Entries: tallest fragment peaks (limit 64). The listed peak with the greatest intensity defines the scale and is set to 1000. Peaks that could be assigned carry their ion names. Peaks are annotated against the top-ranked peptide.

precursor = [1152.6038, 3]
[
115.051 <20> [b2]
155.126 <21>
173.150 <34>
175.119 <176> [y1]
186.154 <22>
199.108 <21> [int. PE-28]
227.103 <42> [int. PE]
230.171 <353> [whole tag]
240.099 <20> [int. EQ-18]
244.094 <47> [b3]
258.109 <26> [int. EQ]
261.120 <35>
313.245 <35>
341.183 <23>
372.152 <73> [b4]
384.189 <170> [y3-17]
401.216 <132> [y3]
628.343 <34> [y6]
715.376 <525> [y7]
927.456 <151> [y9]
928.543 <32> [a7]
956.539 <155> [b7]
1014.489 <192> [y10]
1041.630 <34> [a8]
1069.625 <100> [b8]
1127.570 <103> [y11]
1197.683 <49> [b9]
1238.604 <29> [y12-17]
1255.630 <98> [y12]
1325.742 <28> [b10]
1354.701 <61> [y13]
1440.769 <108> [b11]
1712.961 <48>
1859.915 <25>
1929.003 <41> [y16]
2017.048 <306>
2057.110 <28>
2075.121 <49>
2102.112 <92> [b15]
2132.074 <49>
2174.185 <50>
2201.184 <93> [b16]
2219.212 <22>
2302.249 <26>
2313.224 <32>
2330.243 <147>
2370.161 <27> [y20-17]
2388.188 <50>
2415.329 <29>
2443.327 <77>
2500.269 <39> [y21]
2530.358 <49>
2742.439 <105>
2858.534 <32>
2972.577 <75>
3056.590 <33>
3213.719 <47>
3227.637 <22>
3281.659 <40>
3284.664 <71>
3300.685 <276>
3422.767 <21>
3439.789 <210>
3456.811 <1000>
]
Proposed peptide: GGEQINK(tmt)IQQDSGC(cam)K(tmt)VQISPDSGGLPER [0.99]
Mods: a TMT 6/10/11-plex tag on K7, carbamidomethylation on C14 and a TMT 6/10/11-plex tag on K15 | Monoisotopic mass: 3454.7880 Da | Error: +0.4 ppm | Matched intensity: 50% | Bonds covered: 18 of 27 | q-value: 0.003 | From protein: Far upstream element-binding protein 2 (KHSRP, Q92945) | Measured neutral mass: 3454.790 Da | Residues the ladder does not order: I5-K7, G13-K15, P20-D21, G23-L25, P26-E27

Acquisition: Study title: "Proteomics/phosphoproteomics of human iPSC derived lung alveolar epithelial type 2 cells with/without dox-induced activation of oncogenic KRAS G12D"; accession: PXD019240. organism=Homo sapiens. The sample: strain: iPSC line with NKX2-1 GFP and SFTPC tdTomato reporters; material: iPSC-derived alveolar epithelial type 2 cells; genotype: doxycycline-inducible KRAS G12D in AAVS1; extract: whole proteome; tmt mix: doxycycline vs vehicle. Proteolysis was carried out with trypsin. The instrument in this experiment was Q Exactive HF-X. Processing: isotope clusters collapsed and converted to charge 1; other peaks left as measured.